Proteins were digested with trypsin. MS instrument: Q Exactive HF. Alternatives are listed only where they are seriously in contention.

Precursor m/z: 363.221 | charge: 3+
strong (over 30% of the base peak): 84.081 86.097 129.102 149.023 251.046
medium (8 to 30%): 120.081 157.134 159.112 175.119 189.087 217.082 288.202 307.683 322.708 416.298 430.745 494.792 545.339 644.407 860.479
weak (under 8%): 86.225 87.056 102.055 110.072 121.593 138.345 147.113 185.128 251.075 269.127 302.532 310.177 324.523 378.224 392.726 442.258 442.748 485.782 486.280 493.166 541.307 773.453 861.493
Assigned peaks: y1 +R = 175.12; y2 +L = 288.20; y3 +K = 416.30; y4 +E = 545.34; y5 +V = 644.41; y5²⁺ = 322.71; y6 +E = 773.45; y7 +S = 860.48; y7²⁺ = 430.75; y8²⁺ +K = 494.79; y6-H2O²⁺ = 378.22; y8-H2O²⁺ = 485.78; y8-NH3²⁺ = 486.28; imm K-NH3 = 84.08; imm L/I = 86.10; imm E = 102.06
Possible identities:
1. VKSEVEKLR: 99%
Elemental formula: C47H86N14O15; Calculated mass: 1086.6397 Da; Matched intensity: 37%; Bond coverage: 8 of 8; Observed mass: 1086.641 Da; Residues the ladder does not order: none